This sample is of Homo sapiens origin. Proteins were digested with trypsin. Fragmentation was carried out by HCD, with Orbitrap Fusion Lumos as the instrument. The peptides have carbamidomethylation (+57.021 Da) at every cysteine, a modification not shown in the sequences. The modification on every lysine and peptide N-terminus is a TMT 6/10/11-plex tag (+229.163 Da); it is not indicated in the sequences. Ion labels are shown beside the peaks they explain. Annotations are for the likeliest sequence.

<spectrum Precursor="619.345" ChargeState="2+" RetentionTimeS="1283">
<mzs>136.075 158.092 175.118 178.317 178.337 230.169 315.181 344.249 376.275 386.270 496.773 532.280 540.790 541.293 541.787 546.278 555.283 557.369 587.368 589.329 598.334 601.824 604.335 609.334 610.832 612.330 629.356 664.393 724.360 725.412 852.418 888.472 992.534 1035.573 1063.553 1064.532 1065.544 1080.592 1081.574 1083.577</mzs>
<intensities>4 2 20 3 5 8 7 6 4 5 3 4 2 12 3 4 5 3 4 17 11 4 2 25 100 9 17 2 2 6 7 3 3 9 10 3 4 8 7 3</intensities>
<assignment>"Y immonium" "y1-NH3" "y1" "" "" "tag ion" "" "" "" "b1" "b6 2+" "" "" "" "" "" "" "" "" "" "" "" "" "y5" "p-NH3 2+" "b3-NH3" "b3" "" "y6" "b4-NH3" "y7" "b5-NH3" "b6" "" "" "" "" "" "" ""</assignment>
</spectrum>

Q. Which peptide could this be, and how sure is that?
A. RQDLYSAR
Match probability: 0.99

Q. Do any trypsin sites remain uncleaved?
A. 1, namely after R1.

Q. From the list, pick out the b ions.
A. b1, b3 and b6.

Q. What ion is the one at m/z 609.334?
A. Identity of m/z 609.334: y5 - the last 5 residues (LYSAR), charge 1+.

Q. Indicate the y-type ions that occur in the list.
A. y1, y5, y6 and y7.